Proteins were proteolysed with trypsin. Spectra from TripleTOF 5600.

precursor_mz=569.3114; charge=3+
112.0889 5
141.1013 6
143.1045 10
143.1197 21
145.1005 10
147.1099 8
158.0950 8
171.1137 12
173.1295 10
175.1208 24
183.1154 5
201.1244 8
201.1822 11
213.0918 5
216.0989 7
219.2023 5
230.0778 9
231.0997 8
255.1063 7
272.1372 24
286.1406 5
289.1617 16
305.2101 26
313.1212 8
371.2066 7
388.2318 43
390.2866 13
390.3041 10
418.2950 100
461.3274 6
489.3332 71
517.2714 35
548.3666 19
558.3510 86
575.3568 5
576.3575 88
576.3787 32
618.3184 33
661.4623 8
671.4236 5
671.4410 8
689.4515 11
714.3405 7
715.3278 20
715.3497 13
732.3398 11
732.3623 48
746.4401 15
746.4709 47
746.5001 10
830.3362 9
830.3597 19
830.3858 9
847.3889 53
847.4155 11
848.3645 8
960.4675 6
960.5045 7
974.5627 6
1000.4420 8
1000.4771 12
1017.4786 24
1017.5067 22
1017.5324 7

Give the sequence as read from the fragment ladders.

Precursor: m/z 569.3114; charge: 3+; neutral mass: 1704.912 Da.

Beginning at water plus a proton (19.018), read the y ions from the C-terminus:
y1 175.1208: +156.1030 = R
y2 289.1617: +114.0409 = N
y3 388.2318: +99.0701 = V
y4 517.2714: +129.0396 = E
y5 618.3184: +101.0470 = T
y6 732.3623: +114.0439 = N
y7 847.3889: +115.0266 = D
y8 960.4675: +113.0786 = L/I
y9 1017.5067: +57.0392 = G
Last y ion to whole peptide (MH+): 688.41 = residues not identified by this step

b fragments, read from the N-terminus, starting with one proton (1.007):
b1 418.2950: +417.2877 = L/I with the terminal +304.21
b2 489.3332: +71.0382 = A
b3 576.3575: +87.0243 = S
b4 689.4515: +113.0940 = L/I
b5 746.4709: +57.0194 = G

The peptide assignment is [+304.2054]-LASIGLDNTEVNR, for which the calculated mass is 1704.931 Da. The mass differences alone cannot distinguish L from I.

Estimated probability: 0.99
What each peak is: 158.0950: y1-NH3, 171.1137: internal-IG, 173.1295: internal-SI-CO, 175.1208: y1, 201.1244: internal-SI, 216.0989: internal-NT, 230.0778: internal-DN, 272.1372: y2-NH3, 286.1406: internal-GLD, 289.1617: y2, 305.2101: intact tag, 371.2066: y3-NH3, 388.2318: y3, 390.3041: a1, 418.2950: b1, 489.3332: b2, 517.2714: y4, 548.3666: a3, 558.3510: b3-H2O, 576.3575: b3, 618.3184: y5, 671.4410: b4-H2O, 689.4515: b4, 715.3278: y6-NH3, 732.3623: y6, 746.4709: b5, 830.3597: y7-NH3, 847.3889: y7, 960.4675: y8, 1000.4771: y9-NH3, 1017.5067: y9